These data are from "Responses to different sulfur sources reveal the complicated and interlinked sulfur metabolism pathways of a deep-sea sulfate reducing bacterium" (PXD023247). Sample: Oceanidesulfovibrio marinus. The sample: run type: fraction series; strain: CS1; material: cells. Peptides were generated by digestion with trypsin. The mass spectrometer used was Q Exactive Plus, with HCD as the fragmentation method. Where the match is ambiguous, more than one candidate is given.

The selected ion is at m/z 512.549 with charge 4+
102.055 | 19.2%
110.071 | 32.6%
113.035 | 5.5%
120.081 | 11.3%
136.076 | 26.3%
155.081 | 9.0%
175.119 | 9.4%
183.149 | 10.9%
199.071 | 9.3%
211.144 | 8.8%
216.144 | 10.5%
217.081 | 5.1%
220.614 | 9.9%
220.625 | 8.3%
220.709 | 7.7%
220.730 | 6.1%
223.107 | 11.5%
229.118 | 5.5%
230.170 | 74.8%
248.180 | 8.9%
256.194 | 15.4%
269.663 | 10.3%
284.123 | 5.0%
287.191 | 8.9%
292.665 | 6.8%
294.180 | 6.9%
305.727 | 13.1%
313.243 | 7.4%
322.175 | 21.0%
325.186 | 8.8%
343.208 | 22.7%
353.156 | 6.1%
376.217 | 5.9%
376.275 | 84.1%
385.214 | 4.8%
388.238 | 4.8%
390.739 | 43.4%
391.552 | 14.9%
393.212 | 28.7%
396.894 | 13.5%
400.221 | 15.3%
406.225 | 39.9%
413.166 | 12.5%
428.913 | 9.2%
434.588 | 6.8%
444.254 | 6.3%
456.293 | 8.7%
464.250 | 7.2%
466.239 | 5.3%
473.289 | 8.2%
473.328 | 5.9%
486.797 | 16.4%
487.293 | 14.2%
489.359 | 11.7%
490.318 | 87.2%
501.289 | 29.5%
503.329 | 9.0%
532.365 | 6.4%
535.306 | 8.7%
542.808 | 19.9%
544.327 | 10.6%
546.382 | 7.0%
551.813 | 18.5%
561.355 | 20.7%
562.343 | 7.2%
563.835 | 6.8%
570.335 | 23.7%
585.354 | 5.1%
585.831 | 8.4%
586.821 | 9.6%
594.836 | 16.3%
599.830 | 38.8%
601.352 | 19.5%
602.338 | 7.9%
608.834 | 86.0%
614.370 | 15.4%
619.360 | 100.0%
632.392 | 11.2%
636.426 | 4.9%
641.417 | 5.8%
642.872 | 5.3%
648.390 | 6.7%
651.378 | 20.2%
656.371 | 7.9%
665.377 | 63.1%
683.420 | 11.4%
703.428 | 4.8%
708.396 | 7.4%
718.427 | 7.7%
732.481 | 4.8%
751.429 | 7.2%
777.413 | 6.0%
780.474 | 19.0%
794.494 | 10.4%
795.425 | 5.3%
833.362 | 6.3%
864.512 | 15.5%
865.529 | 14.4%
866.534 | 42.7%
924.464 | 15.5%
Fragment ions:
m/z 102.06: E immonium
m/z 110.07: H immonium
m/z 229.12: int. VE
m/z 230.17: whole tag
m/z 353.16: int. HTN
m/z 376.22: b5++
m/z 376.28: y1
m/z 406.23: b9+++
m/z 466.24: int. LHTN
m/z 490.32: y2
m/z 501.29: b7++
m/z 542.81: b8-H2O++
m/z 551.81: b8++
m/z 599.83: b9-H2O++
m/z 601.35: y3-H2O
m/z 602.34: y3-NH3
m/z 608.83: b9++
m/z 614.37: b4
m/z 619.36: y3
m/z 656.37: b10-H2O++
m/z 665.38: b10++
m/z 708.40: y10-H2O++
m/z 718.43: y4
m/z 751.43: b5
m/z 864.51: b6
Top candidate: [TMT6plex]-VLGDHLHTNLVENK[TMT6plex] (99%)
PTMs: a TMT 6/10/11-plex tag on the N-terminus and a TMT 6/10/11-plex tag on K14 | Chemical formula: C85[13C]8H153N23[15N]2O26 | Intensity explained: 49% | Bond coverage: 10 of 13 | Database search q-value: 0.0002 | Residues the ladder does not order: V1-D4